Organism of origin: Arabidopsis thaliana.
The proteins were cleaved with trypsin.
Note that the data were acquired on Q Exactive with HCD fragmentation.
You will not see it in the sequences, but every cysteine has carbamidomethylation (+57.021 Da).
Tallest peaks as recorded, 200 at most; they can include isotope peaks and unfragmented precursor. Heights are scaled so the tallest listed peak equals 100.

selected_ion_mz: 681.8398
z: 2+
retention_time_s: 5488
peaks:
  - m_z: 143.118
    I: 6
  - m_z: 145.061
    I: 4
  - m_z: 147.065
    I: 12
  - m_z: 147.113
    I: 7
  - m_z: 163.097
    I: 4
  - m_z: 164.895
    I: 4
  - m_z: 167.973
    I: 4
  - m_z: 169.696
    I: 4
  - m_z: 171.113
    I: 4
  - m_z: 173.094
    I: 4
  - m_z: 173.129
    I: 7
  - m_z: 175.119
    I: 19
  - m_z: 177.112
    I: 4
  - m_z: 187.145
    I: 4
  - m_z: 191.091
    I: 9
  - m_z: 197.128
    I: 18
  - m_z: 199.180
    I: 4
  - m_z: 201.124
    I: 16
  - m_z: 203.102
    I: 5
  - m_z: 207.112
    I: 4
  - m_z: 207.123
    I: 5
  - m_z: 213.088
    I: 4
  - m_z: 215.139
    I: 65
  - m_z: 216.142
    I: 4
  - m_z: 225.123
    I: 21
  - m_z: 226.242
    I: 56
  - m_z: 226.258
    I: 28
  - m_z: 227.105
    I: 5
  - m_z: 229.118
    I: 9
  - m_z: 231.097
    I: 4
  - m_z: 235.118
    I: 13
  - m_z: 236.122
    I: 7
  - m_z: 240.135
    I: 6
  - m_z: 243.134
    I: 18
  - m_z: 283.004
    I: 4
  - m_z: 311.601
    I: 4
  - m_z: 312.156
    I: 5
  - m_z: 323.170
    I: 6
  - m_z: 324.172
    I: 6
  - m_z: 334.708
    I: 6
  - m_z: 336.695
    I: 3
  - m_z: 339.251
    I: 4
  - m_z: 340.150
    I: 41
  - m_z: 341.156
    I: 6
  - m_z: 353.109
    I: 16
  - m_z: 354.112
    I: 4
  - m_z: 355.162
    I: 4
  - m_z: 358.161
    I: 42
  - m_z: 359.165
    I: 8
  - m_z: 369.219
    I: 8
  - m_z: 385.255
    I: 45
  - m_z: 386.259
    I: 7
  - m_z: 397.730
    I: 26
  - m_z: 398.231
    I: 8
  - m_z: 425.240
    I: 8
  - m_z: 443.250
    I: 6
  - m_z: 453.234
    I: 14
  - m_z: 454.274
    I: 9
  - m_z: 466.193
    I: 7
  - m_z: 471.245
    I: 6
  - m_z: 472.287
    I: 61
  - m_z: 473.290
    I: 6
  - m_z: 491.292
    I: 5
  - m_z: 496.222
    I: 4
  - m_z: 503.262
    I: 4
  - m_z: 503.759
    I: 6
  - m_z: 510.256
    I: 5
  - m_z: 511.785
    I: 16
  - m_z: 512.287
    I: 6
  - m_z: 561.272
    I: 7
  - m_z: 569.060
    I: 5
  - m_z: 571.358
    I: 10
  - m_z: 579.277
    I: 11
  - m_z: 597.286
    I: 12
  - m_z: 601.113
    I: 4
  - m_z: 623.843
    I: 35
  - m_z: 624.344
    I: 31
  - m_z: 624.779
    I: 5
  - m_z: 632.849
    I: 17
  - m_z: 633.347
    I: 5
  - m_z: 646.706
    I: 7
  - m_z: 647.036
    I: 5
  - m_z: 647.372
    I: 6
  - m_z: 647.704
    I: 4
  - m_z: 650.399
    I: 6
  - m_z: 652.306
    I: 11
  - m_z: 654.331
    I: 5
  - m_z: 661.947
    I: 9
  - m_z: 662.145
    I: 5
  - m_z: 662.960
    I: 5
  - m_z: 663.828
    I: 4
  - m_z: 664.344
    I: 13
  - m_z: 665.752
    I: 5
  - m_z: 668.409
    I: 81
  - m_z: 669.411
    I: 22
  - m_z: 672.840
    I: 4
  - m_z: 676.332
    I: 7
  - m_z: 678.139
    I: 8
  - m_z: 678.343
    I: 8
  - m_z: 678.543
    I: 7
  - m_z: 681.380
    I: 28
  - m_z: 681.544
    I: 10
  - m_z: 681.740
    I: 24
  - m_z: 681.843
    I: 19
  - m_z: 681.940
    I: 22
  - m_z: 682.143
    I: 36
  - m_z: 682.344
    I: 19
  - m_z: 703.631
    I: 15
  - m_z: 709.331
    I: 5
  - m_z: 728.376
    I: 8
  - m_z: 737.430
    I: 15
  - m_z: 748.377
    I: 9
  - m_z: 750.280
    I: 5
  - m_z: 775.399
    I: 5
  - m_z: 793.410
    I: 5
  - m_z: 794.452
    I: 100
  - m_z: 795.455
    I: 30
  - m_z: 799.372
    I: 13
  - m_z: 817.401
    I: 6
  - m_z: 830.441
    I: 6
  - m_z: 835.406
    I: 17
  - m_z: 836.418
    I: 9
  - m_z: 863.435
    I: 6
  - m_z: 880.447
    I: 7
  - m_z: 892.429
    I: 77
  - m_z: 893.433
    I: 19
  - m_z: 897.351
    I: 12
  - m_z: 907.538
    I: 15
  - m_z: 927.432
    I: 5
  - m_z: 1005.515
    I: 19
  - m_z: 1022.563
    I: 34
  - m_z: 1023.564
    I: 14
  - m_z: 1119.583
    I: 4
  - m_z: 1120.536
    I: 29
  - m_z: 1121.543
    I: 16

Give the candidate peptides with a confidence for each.
ELDLGS[+79.9663]PVSPLR [firm]

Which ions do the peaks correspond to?
794.452 (y(8)-H3PO4) | 668.409 (y(6)) | 892.429 (y(8)) | 215.139 (a(2)) | 472.287 (y(4)) | 385.255 (y(3)) | 358.161 (b(3)) | 340.150 (b(3)-H2O) | 1022.563 (y(10)-H3PO4) | 795.455 (y(8)-H3PO4 13C) | 1120.536 (y(10)) | 397.730 (y(8)-H3PO4²⁺) | 669.411 (y(6) 13C) | 225.123 (b(2)-H2O) | 893.433 (y(8) 13C) | 175.119 (y(1)) | 1005.515 (y(9)) | 197.128 (internal PV) | 243.134 (b(2)) | 835.406 (y(7)) | 632.849 (parent-H3PO4²⁺) | 201.124 (internal LD-CO) | 1121.543 (y(10) 13C) | 511.785 (y(10)-H3PO4²⁺) | 737.430 (y(7)-H3PO4) | 907.538 (y(9)-H3PO4) | 1023.564 (y(10)-H3PO4 13C) | 453.234 (b(4)-H2O) | 597.286 (b(6)-H3PO4) | 571.358 (y(5)) | 229.118 (internal LD) | 454.274 (y(4)-H2O) | 359.165 (b(3) 13C) | 369.219 (y(7)-H3PO4²⁺) | 398.231 (y(8)-H3PO4²⁺ 13C) | 386.259 (y(3) 13C) | 880.447 (b(9)-H3PO4) | 341.156 (b(3)-H2O 13C) | 334.708 (y(6)²⁺) | 650.399 (y(6)-H2O) | 471.245 (b(4)) | 473.290 (y(4) 13C) | 512.287 (y(10)-H3PO4²⁺ 13C) | 443.250 (a(4)) | 143.118 (internal LG-CO) | 817.401 (y(7)-H2O) | 793.410 (b(8)-H3PO4) | 633.347 (parent-H3PO4²⁺ 13C) | 510.256 (b(5)-H2O) | 171.113 (internal LG) | 503.262 (y(9)²⁺) | 216.142 (a(2) 13C)

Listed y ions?
y1, y3, y4, y5, y6, y7, y8, y9 and y10.

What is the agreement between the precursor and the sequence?
The theoretical value, m/z 681.8369, yields a relative error of +4.3 ppm.

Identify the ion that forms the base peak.
The annotation at m/z 794.452 is y(8)-H3PO4, which stands for the last 8 residues (GSPVSPLR), charge 1+ after loss of phosphoric acid.